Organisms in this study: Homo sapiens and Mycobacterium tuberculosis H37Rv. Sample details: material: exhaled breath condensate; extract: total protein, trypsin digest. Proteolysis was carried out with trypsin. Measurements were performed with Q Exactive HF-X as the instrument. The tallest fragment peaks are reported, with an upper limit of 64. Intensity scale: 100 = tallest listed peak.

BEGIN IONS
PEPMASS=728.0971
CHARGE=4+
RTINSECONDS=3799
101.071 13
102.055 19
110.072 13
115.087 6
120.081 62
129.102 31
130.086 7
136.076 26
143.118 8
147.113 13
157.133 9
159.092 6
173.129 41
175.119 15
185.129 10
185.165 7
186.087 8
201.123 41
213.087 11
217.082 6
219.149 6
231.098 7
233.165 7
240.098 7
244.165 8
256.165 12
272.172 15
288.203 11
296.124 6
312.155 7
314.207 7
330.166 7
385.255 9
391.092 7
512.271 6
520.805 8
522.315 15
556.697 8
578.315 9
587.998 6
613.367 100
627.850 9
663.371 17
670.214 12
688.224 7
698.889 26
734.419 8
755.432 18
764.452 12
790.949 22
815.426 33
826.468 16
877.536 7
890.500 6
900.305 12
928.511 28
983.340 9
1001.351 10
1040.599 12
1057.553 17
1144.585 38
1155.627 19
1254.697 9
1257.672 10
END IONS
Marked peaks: imm(Q) = 101.071; a(1) = 102.055; imm(H) = 110.072; imm(Y) = 136.076; y(1) = 175.119; internal AAL = 256.165; y(2) = 272.172; y(3) = 385.255; internal C(cam)DD = 391.092; y(8)^2 = 520.805; y(4) = 522.315; y(9)^2 = 578.315; y(10)^2 = 627.850; y(11)^2 = 663.371; b(6)-H2O = 670.214; b(6) = 688.224; y(12)^2 = 698.889; y(13)^2 = 755.432; y(6) = 764.452; y(14)^2 = 790.949; y(15)^2 = 826.468; y(7) = 877.536; y(16)^2 = 890.500; b(8) = 900.305; b(9)-H2O = 983.340; b(9) = 1001.351; y(8) = 1040.599; y(9) = 1155.627; y(10) = 1254.697
Possible peptides: {"EPAC(cam)DDPDTEQAALAAVDYINKHLPR": "99%"}
Modifications: carbamidomethylation on C4 | Intensity explained: 39% | Bond coverage: 18 of 25 | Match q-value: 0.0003 | Measured neutral mass: 2908.359 Da | Residues whose order the peaks leave open: E1-D6, P7-D8, N21-K22